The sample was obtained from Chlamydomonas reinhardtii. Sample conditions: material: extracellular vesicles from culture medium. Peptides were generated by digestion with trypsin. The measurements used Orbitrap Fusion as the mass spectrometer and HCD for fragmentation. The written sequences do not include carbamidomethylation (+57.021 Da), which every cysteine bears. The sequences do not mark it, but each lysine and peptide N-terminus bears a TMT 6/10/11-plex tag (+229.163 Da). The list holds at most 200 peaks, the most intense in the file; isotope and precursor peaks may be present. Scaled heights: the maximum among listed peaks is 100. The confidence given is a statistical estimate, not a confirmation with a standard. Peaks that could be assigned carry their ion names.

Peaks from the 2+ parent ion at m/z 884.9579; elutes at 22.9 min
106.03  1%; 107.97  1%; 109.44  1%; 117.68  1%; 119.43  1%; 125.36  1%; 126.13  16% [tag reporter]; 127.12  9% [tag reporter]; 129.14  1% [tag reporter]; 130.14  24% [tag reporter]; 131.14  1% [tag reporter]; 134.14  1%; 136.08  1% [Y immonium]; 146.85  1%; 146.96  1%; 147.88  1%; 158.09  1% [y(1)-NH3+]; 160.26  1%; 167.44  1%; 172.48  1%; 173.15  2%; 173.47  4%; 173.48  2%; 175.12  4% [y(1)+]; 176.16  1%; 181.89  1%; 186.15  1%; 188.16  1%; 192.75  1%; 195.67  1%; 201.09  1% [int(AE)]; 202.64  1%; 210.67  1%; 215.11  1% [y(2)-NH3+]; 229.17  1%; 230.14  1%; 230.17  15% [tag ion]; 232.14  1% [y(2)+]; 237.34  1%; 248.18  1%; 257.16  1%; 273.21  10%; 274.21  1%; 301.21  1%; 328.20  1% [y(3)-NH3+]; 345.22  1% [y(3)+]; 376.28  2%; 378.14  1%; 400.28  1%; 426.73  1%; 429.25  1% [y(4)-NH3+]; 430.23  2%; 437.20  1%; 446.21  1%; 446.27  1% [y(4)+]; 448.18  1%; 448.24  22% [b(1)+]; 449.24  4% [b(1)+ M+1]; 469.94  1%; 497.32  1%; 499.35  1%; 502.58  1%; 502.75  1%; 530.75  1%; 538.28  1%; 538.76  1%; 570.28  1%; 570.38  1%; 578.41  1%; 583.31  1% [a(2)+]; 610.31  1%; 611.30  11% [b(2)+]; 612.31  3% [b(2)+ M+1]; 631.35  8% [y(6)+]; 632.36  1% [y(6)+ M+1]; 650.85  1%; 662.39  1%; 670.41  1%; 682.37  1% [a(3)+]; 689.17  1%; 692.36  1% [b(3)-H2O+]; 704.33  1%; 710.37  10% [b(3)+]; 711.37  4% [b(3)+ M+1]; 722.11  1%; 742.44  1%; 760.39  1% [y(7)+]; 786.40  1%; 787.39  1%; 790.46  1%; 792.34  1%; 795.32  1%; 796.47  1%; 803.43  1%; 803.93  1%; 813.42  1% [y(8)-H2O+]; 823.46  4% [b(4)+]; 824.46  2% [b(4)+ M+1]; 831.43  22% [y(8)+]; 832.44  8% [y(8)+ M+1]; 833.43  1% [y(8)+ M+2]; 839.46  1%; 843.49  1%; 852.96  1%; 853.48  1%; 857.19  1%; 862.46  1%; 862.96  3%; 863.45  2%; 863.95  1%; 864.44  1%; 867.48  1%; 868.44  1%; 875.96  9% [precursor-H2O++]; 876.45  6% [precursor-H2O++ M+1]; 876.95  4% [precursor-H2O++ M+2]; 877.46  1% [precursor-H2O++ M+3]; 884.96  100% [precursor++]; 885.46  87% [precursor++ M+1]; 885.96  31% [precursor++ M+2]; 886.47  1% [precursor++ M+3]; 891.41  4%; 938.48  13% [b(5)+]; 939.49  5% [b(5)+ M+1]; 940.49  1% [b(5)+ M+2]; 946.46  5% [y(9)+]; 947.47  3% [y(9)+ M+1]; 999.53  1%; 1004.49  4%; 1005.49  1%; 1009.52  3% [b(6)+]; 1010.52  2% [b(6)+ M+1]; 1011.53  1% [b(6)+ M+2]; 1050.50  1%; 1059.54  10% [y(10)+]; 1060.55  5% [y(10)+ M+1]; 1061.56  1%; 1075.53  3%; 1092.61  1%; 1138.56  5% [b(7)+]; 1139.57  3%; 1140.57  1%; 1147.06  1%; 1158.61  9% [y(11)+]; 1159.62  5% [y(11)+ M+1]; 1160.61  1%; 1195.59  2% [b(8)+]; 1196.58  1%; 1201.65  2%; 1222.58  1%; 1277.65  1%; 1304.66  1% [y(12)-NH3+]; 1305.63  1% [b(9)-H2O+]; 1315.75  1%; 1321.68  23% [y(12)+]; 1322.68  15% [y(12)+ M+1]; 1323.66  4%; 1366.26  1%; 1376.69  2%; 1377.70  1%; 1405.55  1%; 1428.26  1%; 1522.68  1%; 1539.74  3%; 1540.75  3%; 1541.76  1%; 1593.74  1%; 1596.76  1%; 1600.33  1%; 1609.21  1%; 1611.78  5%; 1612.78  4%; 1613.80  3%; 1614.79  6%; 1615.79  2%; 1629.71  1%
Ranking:
* W[+31.9898]YVIDAEGQTLGR (90%)
Molecular formula: C76[13C]4H122N19[15N]O25
Calculated mass: 1767.8995 Da
Intensity explained: 78%
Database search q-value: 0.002
Protein match: Uncharacterized protein (CHLRE_06g264350v5, A8HWZ6)
Position in protein: 76-88
Organism: Chlamydomonas reinhardtii
Measured neutral mass: 1767.901 Da
Order not fixed by the main ion series: none